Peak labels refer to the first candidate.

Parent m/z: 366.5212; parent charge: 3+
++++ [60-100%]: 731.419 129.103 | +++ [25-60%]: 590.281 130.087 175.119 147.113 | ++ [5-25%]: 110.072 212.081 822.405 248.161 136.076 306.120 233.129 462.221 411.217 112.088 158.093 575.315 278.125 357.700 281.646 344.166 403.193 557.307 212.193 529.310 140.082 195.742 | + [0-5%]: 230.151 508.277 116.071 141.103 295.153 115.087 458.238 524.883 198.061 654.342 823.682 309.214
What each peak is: H immonium (110.07) | R-NH3 immonium (112.09) | y2-NH3^2 (116.07) | y1-H2O (129.10) | y1-NH3 (130.09) | Y immonium (136.08) | y1 (147.11) | y2-H2O (230.15) | y2 (248.16) | a3 (278.13) | b3 (306.12) | b6^2 (344.17) | b4 (462.22) | y4 (508.28) | b5 (590.28)
Plausible peptides:
1) [-17.0265]-QGHRQPYTK, probability 99%
Modified residues: cyclisation to pyroglutamate on the N-terminus
Molecular formula: C48H72N16O14
Calculated mass: 1096.5414 Da
Intensity explained: 51%
Bonds covered: 6 of 8
Taxon: Bacillus subtilis
Neutral mass: 1096.542 Da
Residues whose order the peaks leave open: Q1-H3

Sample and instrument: The sample was sourced from Bacillus subtilis subsp. subtilis str. 168. Experimental condition: strain: 168. The enzyme used for digestion was trypsin. Note that the instrument was Q Exactive.